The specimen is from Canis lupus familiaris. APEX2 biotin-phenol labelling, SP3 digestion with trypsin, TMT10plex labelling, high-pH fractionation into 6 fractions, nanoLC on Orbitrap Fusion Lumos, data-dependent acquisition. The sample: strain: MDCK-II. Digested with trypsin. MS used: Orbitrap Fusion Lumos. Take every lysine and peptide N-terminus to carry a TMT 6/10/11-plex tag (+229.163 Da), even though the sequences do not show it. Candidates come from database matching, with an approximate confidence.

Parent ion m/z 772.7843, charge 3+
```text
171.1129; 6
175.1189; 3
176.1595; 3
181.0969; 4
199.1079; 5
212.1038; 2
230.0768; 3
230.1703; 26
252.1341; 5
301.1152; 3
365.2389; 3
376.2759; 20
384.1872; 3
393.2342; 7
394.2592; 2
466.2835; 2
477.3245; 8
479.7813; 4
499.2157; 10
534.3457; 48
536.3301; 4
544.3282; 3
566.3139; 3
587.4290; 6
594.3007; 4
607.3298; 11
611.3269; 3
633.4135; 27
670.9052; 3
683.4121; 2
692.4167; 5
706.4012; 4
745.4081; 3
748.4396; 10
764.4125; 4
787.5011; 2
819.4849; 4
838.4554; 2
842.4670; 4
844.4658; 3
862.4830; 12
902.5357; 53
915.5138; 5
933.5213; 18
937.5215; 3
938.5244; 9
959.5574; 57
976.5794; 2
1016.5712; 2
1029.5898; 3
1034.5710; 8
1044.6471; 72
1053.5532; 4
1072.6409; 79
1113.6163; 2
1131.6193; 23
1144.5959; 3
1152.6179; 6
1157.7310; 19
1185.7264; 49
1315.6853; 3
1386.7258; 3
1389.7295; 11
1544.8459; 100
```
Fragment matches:
1072.6409 → b6
1044.6471 → a6
959.5574 → b5
902.5357 → b4
1185.7264 → b7
534.3457 → y3
633.4135 → y4
230.1703 → intact tag
1131.6193 → y9
376.2759 → y1
1157.7310 → a7
933.5213 → y7
862.4830 → y6
499.2157 → PTAND internal
748.4396 → y5
477.3245 → y2
1034.5710 → y8
171.1129 → GL internal
587.4290 → b1
199.1079 → PT internal
692.4167 → b9²⁺
915.5138 → y7-H2O
842.4670 → b12²⁺
181.0969 → PT-H2O internal
230.0768 → ND internal
301.1152 → AND internal
566.3139 → y9²⁺
384.1872 → PTAN internal
844.4658 → y6-H2O
683.4121 → b9-H2O²⁺
1113.6163 → y9-H2O
787.5011 → b3
394.2592 → b3²⁺
Proposed peptide: KAEDGLLPTANDVGTK
Est. probability: 0.99
Competing matches: -
Precursor error: +0.2 ppm; Matched intensity: 73%; Bonds covered: 14 of 15; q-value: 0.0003; Measured neutral mass: 2315.331 Da; Residues the ladder does not order: A2-E3